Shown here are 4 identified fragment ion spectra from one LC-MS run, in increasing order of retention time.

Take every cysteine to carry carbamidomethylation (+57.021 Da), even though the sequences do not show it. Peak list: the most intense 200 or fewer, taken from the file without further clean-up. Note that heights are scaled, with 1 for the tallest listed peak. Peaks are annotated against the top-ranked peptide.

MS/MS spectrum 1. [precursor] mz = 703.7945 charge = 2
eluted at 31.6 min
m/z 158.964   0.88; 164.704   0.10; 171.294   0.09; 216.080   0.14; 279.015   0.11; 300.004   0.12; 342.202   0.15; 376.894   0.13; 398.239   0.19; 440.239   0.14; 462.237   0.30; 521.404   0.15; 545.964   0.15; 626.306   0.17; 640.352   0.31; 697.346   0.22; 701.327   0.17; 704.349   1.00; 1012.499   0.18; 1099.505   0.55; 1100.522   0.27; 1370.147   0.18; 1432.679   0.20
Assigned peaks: 440.239: y4; 626.306: y6; 697.346: y7; 1012.499: y10; 1099.505: y11
Peptide matches:
#1 CM[Oxidation]SESVAGEHGAR [probable]

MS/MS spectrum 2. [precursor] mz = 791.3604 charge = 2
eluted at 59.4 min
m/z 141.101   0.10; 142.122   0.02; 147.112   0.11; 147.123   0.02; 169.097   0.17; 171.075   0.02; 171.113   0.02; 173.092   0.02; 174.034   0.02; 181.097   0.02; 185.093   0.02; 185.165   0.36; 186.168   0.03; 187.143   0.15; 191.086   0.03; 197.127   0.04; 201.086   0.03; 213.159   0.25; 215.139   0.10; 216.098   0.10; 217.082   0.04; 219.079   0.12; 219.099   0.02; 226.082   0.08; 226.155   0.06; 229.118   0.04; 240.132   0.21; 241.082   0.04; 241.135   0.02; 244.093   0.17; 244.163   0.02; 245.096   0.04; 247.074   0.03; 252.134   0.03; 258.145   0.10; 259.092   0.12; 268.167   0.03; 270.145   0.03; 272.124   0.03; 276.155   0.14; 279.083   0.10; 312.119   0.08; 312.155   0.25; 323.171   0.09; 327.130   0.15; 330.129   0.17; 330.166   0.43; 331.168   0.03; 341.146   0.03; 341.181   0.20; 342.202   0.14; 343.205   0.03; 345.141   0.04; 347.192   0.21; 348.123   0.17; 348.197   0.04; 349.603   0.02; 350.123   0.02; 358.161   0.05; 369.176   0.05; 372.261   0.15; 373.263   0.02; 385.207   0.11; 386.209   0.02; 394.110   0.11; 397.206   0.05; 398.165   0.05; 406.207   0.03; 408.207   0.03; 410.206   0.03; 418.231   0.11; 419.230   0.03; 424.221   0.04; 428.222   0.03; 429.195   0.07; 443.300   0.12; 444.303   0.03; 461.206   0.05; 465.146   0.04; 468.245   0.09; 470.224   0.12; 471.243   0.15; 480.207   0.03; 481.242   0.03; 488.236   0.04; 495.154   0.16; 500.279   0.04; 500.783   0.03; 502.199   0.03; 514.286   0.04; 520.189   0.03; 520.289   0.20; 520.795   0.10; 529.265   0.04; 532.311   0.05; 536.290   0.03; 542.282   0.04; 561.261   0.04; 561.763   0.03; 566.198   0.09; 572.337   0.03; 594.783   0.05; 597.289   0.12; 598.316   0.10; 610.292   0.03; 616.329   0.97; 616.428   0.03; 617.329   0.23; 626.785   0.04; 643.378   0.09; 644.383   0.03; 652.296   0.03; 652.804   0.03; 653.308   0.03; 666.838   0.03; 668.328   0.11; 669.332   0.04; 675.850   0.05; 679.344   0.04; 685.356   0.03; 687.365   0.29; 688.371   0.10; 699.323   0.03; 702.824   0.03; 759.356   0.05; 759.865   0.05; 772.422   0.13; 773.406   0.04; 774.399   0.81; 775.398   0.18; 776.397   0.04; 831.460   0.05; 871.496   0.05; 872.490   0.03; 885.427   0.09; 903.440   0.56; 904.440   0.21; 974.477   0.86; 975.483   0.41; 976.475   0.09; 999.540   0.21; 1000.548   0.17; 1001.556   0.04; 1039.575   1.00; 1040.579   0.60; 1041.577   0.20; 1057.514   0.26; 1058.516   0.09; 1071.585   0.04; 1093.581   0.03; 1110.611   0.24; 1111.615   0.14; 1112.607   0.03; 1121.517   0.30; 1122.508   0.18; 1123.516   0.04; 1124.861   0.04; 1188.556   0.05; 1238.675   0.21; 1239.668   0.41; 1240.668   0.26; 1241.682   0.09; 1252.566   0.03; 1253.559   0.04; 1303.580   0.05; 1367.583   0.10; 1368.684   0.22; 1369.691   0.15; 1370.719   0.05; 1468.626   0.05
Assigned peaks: 141.101: internal AP-CO; 147.112: y1; 169.097: internal AP; 173.092: internal TA; 187.143: a2; 191.086: internal M[Oxidation]A-CO; 197.127: b2-H2O; 201.086: internal AE; 215.139: b2; 217.082: internal TD; 219.079: internal M[Oxidation]A; 247.074: internal DM; 252.134: internal APT-H2O; 258.145: y2-H2O; 270.145: internal APT; 272.124: internal AAE; 276.155: y2; 279.083: internal MM[Oxidation]; 312.155: b3-H2O; 330.166: b3; 331.168: b3+i; 341.181: internal APTA; 347.192: y3; 348.123: internal TDM; 348.197: y3+i; 350.123: internal MM[Oxidation]A; 394.110: internal DMM[Oxidation]; 418.231: y4; 461.206: b4; 465.146: internal DMM[Oxidation]A; 470.224: internal PTAAE; 495.154: internal TDMM[Oxidation]; 561.261: y11^2; 561.763: y11^2+i; 594.783: y12-CH4SO^2; 598.316: y6-H2O; 616.329: y6; 617.329: y6+i; 626.785: y12^2; 687.365: y7; 688.371: y7+i; 759.356: p-CH4SO^2; 759.865: p-CH4SO^2+i; 774.399: y8; 775.398: y8+i; 776.397: y8+2i; 885.427: y9-H2O; 903.440: y9; 904.440: y9+i; 974.477: y10; 975.483: y10+i; 1057.514: y11-CH4SO; 1058.516: y11-CH4SO+i; 1121.517: y11; 1188.556: y12-CH4SO; 1252.566: y12; 1253.559: y12+i; 1303.580: y13-CH4SO; 1367.583: y13; 1468.626: y14
Peptide matches:
#1 ITDMM[Oxidation]AESAPTAAEK [secure]

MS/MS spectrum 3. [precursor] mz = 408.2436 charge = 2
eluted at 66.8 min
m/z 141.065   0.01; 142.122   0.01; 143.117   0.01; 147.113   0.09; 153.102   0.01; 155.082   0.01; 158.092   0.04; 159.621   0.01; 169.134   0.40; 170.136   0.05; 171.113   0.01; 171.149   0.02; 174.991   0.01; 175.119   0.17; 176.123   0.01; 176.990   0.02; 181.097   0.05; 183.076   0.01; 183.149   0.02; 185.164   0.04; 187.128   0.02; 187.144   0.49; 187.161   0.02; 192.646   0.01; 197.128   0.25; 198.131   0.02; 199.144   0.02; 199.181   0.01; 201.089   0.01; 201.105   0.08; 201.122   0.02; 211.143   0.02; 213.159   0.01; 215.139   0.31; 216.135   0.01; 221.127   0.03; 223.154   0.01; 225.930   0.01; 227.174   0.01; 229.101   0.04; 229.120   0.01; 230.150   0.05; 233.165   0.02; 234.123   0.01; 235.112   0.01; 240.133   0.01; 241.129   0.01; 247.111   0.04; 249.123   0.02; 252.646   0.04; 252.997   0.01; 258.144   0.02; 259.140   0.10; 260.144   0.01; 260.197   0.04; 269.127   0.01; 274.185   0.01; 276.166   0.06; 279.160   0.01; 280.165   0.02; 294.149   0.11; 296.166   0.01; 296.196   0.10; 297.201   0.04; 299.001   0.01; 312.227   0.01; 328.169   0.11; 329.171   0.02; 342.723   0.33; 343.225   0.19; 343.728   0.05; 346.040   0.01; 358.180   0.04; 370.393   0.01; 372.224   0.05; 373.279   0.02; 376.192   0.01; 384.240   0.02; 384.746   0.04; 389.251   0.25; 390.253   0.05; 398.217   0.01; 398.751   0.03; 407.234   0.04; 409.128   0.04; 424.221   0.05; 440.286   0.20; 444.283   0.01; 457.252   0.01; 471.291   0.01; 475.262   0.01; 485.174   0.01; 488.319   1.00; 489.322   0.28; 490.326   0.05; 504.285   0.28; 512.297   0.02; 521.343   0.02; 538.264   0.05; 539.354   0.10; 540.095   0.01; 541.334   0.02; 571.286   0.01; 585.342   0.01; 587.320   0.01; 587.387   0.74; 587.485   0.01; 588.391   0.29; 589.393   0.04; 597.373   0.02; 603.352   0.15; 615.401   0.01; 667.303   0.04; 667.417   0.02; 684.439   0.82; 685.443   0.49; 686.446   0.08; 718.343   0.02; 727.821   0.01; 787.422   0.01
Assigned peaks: 158.092: y1-NH3; 169.134: internal PV-CO; 170.136: internal PV-CO+i; 171.149: internal VV-CO; 175.119: y1; 176.123: y1+i; 185.164: internal VI-CO; 187.144: internal IT-CO; 197.128: internal PV; 198.131: internal PV+i; 199.144: internal VV; 201.105: a2; 213.159: internal VI; 215.139: internal IT; 229.101: b2; 259.140: y2-NH3; 260.144: y2-NH3+i; 276.166: y2; 296.196: internal PVV; 297.201: internal PVV+i; 312.227: internal VVI; 328.169: b3; 329.171: b3+i; 342.723: y6^2; 343.225: y6^2+i; 343.728: y6^2+2i; 372.224: y3-NH3; 389.251: y3; 390.253: y3+i; 471.291: y4-NH3; 488.319: y4; 489.322: y4+i; 490.326: y4+2i; 587.387: y5; 588.391: y5+i; 589.393: y5+2i; 667.417: y6-NH3; 684.439: y6; 685.443: y6+i; 686.446: y6+2i
Peptide matches:
#1 MPVVITR [secure]

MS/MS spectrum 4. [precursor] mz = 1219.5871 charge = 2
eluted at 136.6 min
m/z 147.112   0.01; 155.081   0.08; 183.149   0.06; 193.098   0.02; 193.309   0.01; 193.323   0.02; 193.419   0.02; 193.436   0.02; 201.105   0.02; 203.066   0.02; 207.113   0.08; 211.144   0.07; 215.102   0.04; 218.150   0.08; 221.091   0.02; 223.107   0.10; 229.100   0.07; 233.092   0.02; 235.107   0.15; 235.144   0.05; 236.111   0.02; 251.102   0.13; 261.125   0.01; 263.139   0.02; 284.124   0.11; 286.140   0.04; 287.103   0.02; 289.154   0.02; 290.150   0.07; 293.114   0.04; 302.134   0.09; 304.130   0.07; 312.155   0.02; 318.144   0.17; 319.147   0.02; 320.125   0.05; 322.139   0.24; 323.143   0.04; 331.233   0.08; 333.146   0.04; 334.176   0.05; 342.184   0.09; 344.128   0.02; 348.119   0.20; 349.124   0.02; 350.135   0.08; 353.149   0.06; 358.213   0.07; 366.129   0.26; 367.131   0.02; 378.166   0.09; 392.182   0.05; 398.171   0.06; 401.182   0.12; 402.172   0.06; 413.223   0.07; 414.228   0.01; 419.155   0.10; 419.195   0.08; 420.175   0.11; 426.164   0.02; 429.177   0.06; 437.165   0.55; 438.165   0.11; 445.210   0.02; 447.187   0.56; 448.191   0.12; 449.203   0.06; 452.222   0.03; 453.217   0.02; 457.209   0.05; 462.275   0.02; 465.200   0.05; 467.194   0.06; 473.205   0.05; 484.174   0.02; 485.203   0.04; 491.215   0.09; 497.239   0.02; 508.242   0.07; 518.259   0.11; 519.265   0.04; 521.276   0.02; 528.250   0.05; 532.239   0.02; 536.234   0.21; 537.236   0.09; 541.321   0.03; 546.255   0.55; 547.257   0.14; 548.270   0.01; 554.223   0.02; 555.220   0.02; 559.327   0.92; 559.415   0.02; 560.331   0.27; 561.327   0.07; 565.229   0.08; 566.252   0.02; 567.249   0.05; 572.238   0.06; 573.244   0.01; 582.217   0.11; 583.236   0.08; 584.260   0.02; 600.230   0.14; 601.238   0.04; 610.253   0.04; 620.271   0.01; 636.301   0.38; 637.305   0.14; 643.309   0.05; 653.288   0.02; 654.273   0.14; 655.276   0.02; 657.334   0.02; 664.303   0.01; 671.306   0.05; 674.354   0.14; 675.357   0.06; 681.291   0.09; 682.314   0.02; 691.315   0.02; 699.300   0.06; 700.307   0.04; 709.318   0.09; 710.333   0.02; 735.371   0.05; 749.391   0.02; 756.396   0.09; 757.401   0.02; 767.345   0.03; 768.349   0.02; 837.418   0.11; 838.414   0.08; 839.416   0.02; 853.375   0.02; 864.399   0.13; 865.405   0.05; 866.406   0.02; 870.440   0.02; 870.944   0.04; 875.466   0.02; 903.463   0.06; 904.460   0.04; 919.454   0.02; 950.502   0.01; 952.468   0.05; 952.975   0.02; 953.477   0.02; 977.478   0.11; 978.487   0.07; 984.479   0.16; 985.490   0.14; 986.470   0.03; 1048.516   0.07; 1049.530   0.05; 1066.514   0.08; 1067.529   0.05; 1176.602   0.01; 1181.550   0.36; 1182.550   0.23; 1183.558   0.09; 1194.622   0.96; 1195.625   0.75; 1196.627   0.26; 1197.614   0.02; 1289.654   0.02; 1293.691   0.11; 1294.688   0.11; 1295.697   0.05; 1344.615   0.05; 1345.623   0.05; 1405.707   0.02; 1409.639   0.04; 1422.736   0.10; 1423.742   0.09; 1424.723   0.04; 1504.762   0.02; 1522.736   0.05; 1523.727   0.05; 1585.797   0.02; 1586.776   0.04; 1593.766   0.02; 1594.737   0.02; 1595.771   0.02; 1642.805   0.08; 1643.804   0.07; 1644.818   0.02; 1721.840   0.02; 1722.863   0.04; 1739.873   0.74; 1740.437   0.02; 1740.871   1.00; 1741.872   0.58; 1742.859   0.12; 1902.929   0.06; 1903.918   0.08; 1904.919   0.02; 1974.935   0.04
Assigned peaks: 147.112: y1; 215.102: b2; 218.150: y2; 284.124: b3-H2O; 302.134: b3; 304.130: internal SYA-H2O; 318.144: internal YPG; 319.147: internal YPG+i; 322.139: internal SYA; 323.143: internal SYA+i; 331.233: y3; 342.184: internal PMI; 344.128: internal DPM; 348.119: internal DSY-H2O; 349.124: internal DSY-H2O+i; 350.135: internal GYE; 358.213: internal PIF; 366.129: internal DSY; 367.131: internal DSY+i; 392.182: internal YEV; 398.171: internal YAY; 413.223: internal PMIA; 414.228: internal PMIA+i; 426.164: internal FYD; 437.165: internal DSYA; 438.165: internal DSYA+i; 447.187: b4-H2O; 448.191: b4-H2O+i; 449.203: internal GYEV; 457.209: internal DPMI; 462.275: y4; 465.200: b4; 485.203: internal SYAY; 508.242: a5; 521.276: internal PIFY; 536.234: b5; 537.236: b5+i; 546.255: internal PGYEV; 547.257: internal PGYEV+i; 559.327: y5; 560.331: y5+i; 636.301: internal PIFYD; 637.305: internal PIFYD+i; 643.309: internal PGYEVP; 657.334: y6-NH3; 671.306: a6; 674.354: y6; 675.357: y6+i; 681.291: b6-H2O; 699.300: b6; 700.307: b6+i; 837.418: y7; 838.414: y7+i; 839.416: y7+2i; 853.375: b8; 870.440: y15^2; 870.944: y15^2+i; 984.479: y8; 985.490: y8+i; 1176.602: y10-H2O; 1194.622: y10; 1195.625: y10+i; 1196.627: y10+2i; 1293.691: y11; 1294.688: y11+i; 1295.697: y11+2i; 1405.707: y12-NH3; 1422.736: y12; 1423.742: y12+i; 1585.797: y13; 1642.805: y14; 1643.804: y14+i; 1644.818: y14+2i; 1721.840: y15-H2O; 1722.863: y15-NH3; 1739.873: y15; 1740.871: y15+i; 1741.872: y15+2i; 1902.929: y16; 1903.918: y16+i; 1904.919: y16+2i
Peptide matches:
#1 VDSYAYPGYEVPIFYDPMIAK [secure]

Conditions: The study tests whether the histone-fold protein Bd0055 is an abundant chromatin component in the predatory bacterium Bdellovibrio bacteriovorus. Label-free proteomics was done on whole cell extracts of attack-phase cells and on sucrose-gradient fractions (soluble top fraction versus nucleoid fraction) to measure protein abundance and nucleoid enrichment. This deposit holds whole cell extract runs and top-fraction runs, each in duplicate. The sample was digested using trypsin. Fragmentation type: HCD.